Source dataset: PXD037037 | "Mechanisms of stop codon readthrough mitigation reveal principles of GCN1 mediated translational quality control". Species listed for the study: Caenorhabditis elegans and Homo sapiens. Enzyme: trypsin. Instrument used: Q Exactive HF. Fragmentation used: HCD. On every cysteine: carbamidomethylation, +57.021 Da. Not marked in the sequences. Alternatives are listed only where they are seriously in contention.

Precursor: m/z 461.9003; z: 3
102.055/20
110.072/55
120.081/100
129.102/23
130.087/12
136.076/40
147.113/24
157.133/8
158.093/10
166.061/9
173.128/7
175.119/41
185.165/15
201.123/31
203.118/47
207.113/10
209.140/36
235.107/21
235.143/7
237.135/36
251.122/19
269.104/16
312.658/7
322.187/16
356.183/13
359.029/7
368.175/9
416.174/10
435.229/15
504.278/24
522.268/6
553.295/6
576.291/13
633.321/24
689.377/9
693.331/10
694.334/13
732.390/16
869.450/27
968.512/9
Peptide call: FMHVHVESIER, 99%
PTMs: none
Calculated monoisotopic mass: 1382.6765 Da
Intensity explained: 62%
Source protein: Nuclear anchorage protein 1 (anc-1, Q9N4M4)
Protein positions: 8280-8290
Observed mass: 1382.679 Da
Peak annotations: 102.055 E immonium; 110.072 H immonium; 120.081 F immonium; 158.093 y1-NH3; 173.128 int(SI-CO); 175.119 y1; 201.123 int(SI); 209.140 int(HV-CO); 237.135 int(HV); 251.122 a2; 269.104 int(MH); 368.175 int(MHV); 416.174 b3; 435.229 y7^2; 504.278 y4; 553.295 y9^2; 633.321 y5; 732.390 y6; 869.450 y7; 968.512 y8